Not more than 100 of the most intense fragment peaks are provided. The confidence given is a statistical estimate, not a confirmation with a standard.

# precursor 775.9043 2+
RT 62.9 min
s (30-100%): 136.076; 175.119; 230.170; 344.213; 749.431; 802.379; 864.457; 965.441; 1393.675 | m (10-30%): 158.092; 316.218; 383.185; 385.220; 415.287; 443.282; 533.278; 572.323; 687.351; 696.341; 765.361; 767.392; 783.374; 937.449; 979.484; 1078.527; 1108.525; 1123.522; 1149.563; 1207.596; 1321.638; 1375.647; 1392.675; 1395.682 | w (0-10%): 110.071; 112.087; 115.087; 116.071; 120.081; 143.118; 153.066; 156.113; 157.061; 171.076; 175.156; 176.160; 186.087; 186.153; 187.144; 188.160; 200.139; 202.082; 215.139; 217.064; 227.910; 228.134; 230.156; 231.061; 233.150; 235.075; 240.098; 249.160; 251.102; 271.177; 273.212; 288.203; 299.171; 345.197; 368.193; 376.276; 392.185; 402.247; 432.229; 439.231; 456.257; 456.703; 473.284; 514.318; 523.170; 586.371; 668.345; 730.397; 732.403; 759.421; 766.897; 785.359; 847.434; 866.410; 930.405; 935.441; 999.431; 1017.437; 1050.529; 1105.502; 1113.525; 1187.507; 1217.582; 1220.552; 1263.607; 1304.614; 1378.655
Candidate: (+229.16)-NVEDDYIANLR
Confidence: high
Runners-up: none
Modified residues: a TMT 6/10/11-plex tag on the N-terminus; Theoretical neutral mass: 1549.7939 Da; Intensity explained: 65%; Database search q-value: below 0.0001; From protein: DnaJ homolog subfamily B member 12 (DNAJB12, Q9NXW2); Location: 316-326; Observed mass: 1549.794 Da
Interpreted peaks: R-NH3 immonium = 112.087, Y immonium = 136.076, y1-NH3 = 158.092, y1 = 175.119, int. AN = 186.087, int. NL-CO = 200.139, int. NL = 228.134, cleaved tag = 230.170, int. DD = 231.061, y2-NH3 = 271.177, y2 = 288.203, int. IAN = 299.171, a1 = 316.218, b1 = 344.213, y3-NH3 = 385.220, int. DYI = 392.185, y3 = 402.247, a2 = 415.287, b2 = 443.282, y4-NH3 = 456.257, y4 = 473.284, int. EDDY = 523.170, b3 = 572.323, y5 = 586.371, b4 = 687.351, y6-NH3 = 732.403, y6 = 749.431, parent-H2O^2 = 766.897, parent-NH3^2 = 767.392, b5-NH3 = 785.359, b5 = 802.379, y7-NH3 = 847.434, y7 = 864.457, a6 = 937.449, b6 = 965.441, y8 = 979.484, a7 = 1050.529, b7 = 1078.527, y9 = 1108.525, b8 = 1149.563, y10 = 1207.596, b9 = 1263.607

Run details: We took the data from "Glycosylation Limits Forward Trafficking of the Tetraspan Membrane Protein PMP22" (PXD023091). The biological material was derived from Homo sapiens. The sample: strain: HEK293; material: cell lysate; treatment: anti-myc co-immunoprecipitation (PMP22 bait); extract: anti-myc immunoprecipitate; method: TMT 6-plex, MudPIT LC-MS/MS. Digested with trypsin. How were the ions fragmented? By HCD.